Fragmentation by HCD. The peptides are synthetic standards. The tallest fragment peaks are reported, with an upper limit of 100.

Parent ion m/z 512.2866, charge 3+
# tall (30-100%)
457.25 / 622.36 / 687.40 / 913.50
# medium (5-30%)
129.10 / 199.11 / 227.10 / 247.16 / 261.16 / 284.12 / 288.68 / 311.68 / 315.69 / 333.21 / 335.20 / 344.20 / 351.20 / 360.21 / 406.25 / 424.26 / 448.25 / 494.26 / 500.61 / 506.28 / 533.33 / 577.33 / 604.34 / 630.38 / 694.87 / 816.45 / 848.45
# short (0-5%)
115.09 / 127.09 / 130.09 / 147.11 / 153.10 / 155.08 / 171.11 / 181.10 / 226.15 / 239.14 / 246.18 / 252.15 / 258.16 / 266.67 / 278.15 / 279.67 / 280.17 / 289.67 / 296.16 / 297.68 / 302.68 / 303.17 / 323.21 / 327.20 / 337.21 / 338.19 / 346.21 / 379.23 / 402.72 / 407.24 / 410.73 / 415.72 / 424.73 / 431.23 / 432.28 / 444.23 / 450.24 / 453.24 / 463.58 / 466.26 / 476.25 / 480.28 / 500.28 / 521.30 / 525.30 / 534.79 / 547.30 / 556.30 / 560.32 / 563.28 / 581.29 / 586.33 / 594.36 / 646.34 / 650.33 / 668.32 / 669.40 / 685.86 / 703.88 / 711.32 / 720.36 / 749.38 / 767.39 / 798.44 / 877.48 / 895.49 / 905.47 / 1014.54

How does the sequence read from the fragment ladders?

The precursor appears at m/z 512.2866 with charge 3+; its neutral mass is 1533.838 Da.

y ladder (C-terminus first), start = water + proton (19.018):
y1 147.11: +128.09 = K
y2 246.18: +99.07 = V
y3 333.21: +87.03 = S
y4 432.28: +99.07 = V
y5 533.33: +101.05 = T
y6 630.38: +97.05 = P
y7 687.40: +57.02 = G
y8 816.45: +129.05 = E
y9 913.50: +97.05 = P
y10 1014.54: +101.04 = T
What remains between the final y ion and the whole peptide (MH+)? 520.31 = a gap (residues unknown)

b series, read from the N-terminus, beginning at a proton (1.007):
b2 226.15: +225.14 = a gap that may be K + P (this step gives no order)
b3 323.21: +97.06 = P
b4 424.26: +101.05 = T
b5 521.30: +97.04 = P
b6 622.36: +101.06 = T
b8 848.45: +226.09 = a gap that may be E + P (this step gives no order)
b9 905.47: +57.02 = G

Together the steps give (225.14 Da)PTPTPEGPTVSVK, with each open stretch written as its mass.

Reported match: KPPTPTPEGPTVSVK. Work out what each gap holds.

KP weighs 225.148, for the gap of 225.14.
Calculated mass 1533.840 Da; observed 1533.838 Da.

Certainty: 0.99
Peak identities:
* 457.25 = y9++
* 622.36 = b6+
* 687.40 = y7+
* 913.50 = y9+
* 424.26 = b4+
* 630.38 = y6+
* 604.34 = b6-H2O+
* 816.45 = y8+
* 227.10 = int PE
* 448.25 = y9-H2O++
* 315.69 = y6++
* 506.28 = prec-H2O+++
* 199.11 = int PT
* 129.10 = y1-H2O+
* 344.20 = y7++
* 406.25 = b4-H2O+
* 261.16 = b5++
* 533.33 = y5+
* 311.68 = b6++
* 694.87 = b14++
* 848.45 = b8+
* 351.20 = b7-H2O++
* 284.12 = int PEG
* 494.26 = int PPTPT
* 333.21 = y3+
* 360.21 = b7++
* 335.20 = y7-H2O++
* 905.47 = b9+
* 226.15 = b2+
* 302.68 = b6-H2O++
* 171.11 = int PT-CO
* 453.24 = b9++
* 798.44 = y8-H2O+
* 296.16 = int PPT
* 147.11 = y1+
* 432.28 = y4+
* 415.72 = b8-H2O++
* 895.49 = y9-H2O+
* 424.73 = b8++
* 444.23 = b9-H2O++
* 594.36 = a6+
* 877.48 = a9+
* 252.15 = b5-H2O++
* 703.88 = y14++
* 258.16 = y5-H2O++
* 669.40 = y7-H2O+
* 155.08 = int GP
* 246.18 = y2+
* 153.10 = b3-H2O++
* 547.30 = y11-H2O++
* 556.30 = y11++
* 181.10 = int PT-H2O
* 130.09 = y1-NH3+
* 1014.54 = y10+
* 323.21 = b3+
* 127.09 = int GP-CO
* 521.30 = b5+
* 581.29 = int PEGPTV
* 278.15 = int PPT-H2O